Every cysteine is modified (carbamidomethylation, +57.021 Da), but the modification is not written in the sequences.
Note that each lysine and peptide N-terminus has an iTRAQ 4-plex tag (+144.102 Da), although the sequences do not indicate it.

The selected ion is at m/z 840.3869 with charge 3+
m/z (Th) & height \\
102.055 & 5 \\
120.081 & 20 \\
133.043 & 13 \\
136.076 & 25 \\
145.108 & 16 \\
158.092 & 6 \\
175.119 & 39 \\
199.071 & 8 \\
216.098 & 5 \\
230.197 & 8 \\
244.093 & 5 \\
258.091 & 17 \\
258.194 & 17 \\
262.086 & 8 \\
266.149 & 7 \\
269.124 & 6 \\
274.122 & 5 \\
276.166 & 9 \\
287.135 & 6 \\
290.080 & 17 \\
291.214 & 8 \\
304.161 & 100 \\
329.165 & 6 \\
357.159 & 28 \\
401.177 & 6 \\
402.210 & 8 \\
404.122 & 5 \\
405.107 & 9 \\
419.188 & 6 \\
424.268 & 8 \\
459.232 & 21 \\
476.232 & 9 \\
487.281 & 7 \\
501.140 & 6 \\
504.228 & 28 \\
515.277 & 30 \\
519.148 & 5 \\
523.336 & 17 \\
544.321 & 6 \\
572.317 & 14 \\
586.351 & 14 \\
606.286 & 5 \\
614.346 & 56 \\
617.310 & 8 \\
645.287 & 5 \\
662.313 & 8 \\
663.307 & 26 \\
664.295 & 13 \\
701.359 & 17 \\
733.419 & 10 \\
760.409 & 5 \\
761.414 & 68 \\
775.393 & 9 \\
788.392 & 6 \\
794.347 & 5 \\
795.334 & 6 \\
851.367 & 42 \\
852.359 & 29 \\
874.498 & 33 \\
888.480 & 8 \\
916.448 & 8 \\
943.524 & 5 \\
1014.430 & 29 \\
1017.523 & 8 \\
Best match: LPCVFICEN[Deamidated]NLYGMGTSNER
Conf.: 25%
Could also be: LPCVFICENN[Deamidated]LYGMGTSNER, probability 15%; anything else, probability 60%
Precursor neutral mass: 2518.139 Da
Fragment matches under the best match: y2+ 304.161 | b5+ 761.414 | b4+ 614.346 | y8+ 851.367 | y1+ 175.119 | b6+ 874.498 | b3+ 515.277 | y9+ 1014.430 | PCV internal 357.159 | PCVF internal 504.228 | y6+ 663.307 | imm(Y) 136.076 | imm(F) 120.081 | CE internal 290.080 | b1+ 258.194 | PC internal 258.091 | tag ion 145.108 | a4+ 586.351 | imm(C(cam)) 133.043 | a5+ 733.419 | CEN[Deamidated] internal 405.107 | CE-CO internal 262.086 | a1+ 230.197 | PCVFI internal 617.310 | a3+ 487.281 | y3-NH3+ 401.177 | y2-NH3+ 287.135 | y1-NH3+ 158.092 | y7+ 794.347 | y5+ 606.286 | IC internal 274.122 | NE-CO internal 216.098 | imm(E) 102.055 | CEN[Deamidated]N internal 519.148 | NE internal 244.093

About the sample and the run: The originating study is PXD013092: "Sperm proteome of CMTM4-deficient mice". Species of origin: Mus musculus. Sample conditions: material: sperm; itraq mix: Cmtm4 knockout and wild type. The proteins were cleaved with trypsin. Instrument: Q Exactive.